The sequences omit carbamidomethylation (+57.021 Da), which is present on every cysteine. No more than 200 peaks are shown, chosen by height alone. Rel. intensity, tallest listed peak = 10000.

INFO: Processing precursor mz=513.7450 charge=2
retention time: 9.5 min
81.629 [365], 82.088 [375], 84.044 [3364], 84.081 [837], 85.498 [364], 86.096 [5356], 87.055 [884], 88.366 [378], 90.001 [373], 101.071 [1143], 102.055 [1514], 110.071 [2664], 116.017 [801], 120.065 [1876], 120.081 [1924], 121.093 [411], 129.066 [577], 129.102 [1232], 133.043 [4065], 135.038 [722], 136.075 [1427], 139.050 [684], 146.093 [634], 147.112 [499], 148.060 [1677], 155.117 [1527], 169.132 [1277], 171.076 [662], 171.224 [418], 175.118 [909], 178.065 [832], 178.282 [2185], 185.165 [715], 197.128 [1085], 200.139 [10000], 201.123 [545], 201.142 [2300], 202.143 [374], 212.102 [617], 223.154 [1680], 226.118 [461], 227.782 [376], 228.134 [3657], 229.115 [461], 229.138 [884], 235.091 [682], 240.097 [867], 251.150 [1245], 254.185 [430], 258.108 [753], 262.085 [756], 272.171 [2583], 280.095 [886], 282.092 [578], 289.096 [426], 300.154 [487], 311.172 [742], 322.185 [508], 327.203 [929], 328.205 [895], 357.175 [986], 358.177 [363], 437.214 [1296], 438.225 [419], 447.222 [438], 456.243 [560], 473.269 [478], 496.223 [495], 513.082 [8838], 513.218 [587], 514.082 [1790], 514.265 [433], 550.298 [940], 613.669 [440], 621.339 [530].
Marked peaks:
84.044: E-H2O immonium
86.096: L/I immonium
87.055: N immonium
102.055: E immonium
110.071: H immonium
148.060: y1
223.154: a2
235.091: y2
251.150: b2
300.154: internal IAD
311.172: b6^2+
322.185: b3
357.175: internal DLAG
358.177: internal DLAG isotope
437.214: b4
550.298: b5
621.339: b6
Best match: HIADLAGNSE
Reliability: high, 85%
Alternatives: -
Molecular formula: C42H67N13O17 | Precursor error: -2.3 ppm

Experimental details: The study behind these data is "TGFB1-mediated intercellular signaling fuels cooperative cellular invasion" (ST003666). Sample: Homo sapiens. Sample conditions: material: conditioned medium; strain: leader subpopulation. The digest was prepared with trypsin. These are HCD spectra acquired on Thermo Orbitrap Fusion Lumos Tribrid.